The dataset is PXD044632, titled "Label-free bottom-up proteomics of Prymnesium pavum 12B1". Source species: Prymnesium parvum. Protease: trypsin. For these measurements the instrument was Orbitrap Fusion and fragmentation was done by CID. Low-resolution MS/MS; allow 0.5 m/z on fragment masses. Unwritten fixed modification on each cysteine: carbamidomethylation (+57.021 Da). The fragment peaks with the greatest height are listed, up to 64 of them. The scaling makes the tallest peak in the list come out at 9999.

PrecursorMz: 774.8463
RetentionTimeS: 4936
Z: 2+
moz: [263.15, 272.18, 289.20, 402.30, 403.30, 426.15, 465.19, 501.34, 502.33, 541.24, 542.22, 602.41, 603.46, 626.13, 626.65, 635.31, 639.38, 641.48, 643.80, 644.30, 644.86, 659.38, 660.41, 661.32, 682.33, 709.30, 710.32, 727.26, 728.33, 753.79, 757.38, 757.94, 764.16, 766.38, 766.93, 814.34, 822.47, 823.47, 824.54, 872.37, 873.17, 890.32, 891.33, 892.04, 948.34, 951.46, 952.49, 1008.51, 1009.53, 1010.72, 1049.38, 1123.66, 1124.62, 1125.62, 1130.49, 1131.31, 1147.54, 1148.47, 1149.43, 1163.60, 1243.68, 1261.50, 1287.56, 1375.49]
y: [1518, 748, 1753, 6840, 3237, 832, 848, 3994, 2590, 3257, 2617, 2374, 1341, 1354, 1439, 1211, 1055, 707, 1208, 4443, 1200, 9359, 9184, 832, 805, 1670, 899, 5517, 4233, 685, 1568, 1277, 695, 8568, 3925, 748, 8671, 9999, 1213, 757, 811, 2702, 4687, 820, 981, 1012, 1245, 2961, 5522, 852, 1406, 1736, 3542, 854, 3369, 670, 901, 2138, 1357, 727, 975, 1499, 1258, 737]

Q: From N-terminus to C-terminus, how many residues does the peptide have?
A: Peptide length = 13 residues.

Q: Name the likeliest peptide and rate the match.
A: FDYDGEYGTVLNR
Chance of being right: 99%
Lower-ranked matches: nothing close

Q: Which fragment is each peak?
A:
mz,ion
289.20,y(2)
402.30,y(3)
501.34,y(4)
602.41,y(5)
659.38,y(6)
822.47,y(7)
951.46,y(8)
1008.51,y(9)
1123.66,y(10)
644.30,y(11)++
263.15,b(2)
426.15,b(3)
541.24,b(4)
727.26,b(6)
890.32,b(7)
1147.54,b(10)
272.18,y(2)-NH3
641.48,y(6)-H2O
709.30,b(6)-H2O
872.37,b(7)-H2O
710.32,b(6)-H2O isotope

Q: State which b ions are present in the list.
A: b2, b3, b4, b6, b7 and b10.